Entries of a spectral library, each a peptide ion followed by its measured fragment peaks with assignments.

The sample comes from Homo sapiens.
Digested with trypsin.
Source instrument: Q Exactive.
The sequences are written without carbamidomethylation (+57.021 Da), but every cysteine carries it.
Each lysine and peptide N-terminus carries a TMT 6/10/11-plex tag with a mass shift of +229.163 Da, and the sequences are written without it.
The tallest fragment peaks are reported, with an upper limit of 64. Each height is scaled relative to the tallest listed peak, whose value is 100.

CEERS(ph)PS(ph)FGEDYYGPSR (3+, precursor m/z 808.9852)
- 110.071 (10)
- 112.087 (29) = immonium R-NH3
- 115.086 (21)
- 120.081 (34) = immonium F
- 136.075 (53) = immonium Y
- 139.086 (14)
- 155.081 (15) = internal GP
- 158.092 (16) = y1-NH3
- 167.081 (21)
- 175.118 (42) = y1
- 176.159 (13)
- 188.159 (14)
- 196.107 (11)
- 198.134 (10)
- 230.169 (71) = tag ion
- 241.081 (10)
- 247.129 (17)
- 262.150 (11) = y2
- 299.171 (11)
- 342.176 (34) = y3-NH3
- 348.176 (10)
- 359.205 (12) = y3
- 362.204 (16) = a1
- 376.274 (30)
- 388.698 (14)
- 390.199 (26) = b1
- 399.197 (40) = y4-NH3
- 401.718 (14)
- 402.696 (42) = b4^2
- 416.224 (27) = y4
- 432.215 (18)
- 437.207 (40) = b5-H3PO4^2
- 473.327 (16)
- 491.246 (18) = a2
- 519.242 (43) = b2
- 562.263 (11) = y5-NH3
- 579.288 (25) = y5
- 579.780 (11)
- 588.787 (10)
- 620.290 (15) = a3
- 648.285 (43) = b3
- 665.311 (27)
- 710.907 (13)
- 719.913 (9)
- 722.423 (9)
- 733.370 (20)
- 742.349 (100) = y6
- 743.664 (22)
- 744.321 (22)
- 749.669 (21)
- 753.328 (25)
- 762.366 (11)
- 787.364 (15) = b4-NH3
- 804.388 (9) = b4
- 819.472 (18)
- 856.377 (18)
- 857.377 (30) = y7
- 873.407 (9) = b5-H3PO4
- 874.394 (13)
- 1036.432 (12)
- 1043.438 (34) = y9
- 1190.512 (14) = y10
- 1259.534 (14) = y11-H3PO4
- 1356.585 (25) = y12-H3PO4
Assignment confidence: near certain

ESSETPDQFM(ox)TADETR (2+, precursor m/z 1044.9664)
- 115.840 (21)
- 116.070 (24)
- 120.080 (24) = immonium F
- 139.727 (22)
- 158.091 (23) = y1-NH3
- 175.118 (93) = y1
- 183.429 (25)
- 188.159 (28)
- 200.985 (21)
- 213.086 (29) = internal PD
- 218.707 (27)
- 218.910 (26)
- 230.170 (93) = tag ion
- 230.778 (21)
- 259.139 (42) = y2-NH3
- 261.875 (23)
- 276.166 (94) = y2
- 280.490 (26)
- 286.214 (27)
- 331.066 (22)
- 331.217 (46) = a1
- 341.144 (29) = internal PDQ
- 359.212 (100) = b1
- 371.156 (23)
- 405.208 (63) = y3
- 424.943 (23)
- 442.061 (22)
- 446.244 (45) = b2
- 533.276 (33) = b3
- 553.636 (23)
- 591.268 (30) = y5
- 595.689 (27)
- 634.323 (57) = a4
- 644.306 (35) = b4-H2O
- 662.318 (53) = b4
- 663.324 (54)
- 700.288 (33)
- 716.055 (25)
- 735.370 (30) = a5
- 754.564 (32)
- 763.366 (93) = b5
- 776.362 (27)
- 975.447 (67) = b7
- 1013.467 (43)
- 1050.481 (53) = y9-CH4SO
- 1262.555 (30) = y11-CH4SO
- 1468.191 (27)
- 1484.688 (26)
- 1498.350 (25)
- 1838.867 (33)
- 1914.165 (36)
Assignment confidence: near certain